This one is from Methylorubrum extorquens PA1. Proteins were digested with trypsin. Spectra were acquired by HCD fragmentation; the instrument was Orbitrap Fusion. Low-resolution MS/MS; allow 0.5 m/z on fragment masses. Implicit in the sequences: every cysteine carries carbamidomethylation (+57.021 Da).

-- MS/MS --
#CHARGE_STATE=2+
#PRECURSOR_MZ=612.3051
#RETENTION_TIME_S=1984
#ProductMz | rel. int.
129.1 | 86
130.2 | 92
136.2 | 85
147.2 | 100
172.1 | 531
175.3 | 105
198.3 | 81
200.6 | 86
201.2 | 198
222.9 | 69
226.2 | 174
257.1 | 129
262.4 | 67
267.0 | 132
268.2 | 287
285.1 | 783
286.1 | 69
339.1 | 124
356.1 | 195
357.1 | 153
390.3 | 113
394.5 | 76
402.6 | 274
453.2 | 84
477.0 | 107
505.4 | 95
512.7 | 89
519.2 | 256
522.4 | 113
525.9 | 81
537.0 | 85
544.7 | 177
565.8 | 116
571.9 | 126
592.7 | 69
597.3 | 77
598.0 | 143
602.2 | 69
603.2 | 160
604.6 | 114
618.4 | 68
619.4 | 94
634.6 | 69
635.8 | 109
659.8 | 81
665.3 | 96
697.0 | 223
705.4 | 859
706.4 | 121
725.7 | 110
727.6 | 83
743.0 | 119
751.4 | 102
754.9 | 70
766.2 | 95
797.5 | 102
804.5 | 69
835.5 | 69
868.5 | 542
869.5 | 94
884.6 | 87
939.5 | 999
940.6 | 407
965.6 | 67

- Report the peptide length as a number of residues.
  Length: 11 residues.

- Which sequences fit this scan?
  NGIAYSVEQSR
Probability: 99%
Lower-ranked matches: none

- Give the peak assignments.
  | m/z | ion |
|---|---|
| 136.2 | imm Y |
| 172.1 | b2 |
| 175.3 | y1 |
| 257.1 | a3 |
| 262.4 | y2 |
| 267.0 | b3-H2O |
| 268.2 | b3-NH3 |
| 285.1 | b3 |
| 339.1 | b4-NH3 |
| 356.1 | b4 |
| 390.3 | y3 |
| 519.2 | y4 or b5 |
| 603.2 | prec-H2O^2 |
| 618.4 | y5 |
| 705.4 | y6 or b7 |
| 868.5 | y7 |
| 869.5 | y7 M+1 |
| 939.5 | y8 |
| 940.6 | y8 M+1 |

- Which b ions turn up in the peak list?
  b2, b3 and b4.

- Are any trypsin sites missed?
  No.

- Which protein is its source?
  Carbamoyl phosphate synthase large chain (carB, A0AAX3WIG1), residues 756 to 766; number of other genes with the same peptide: 1.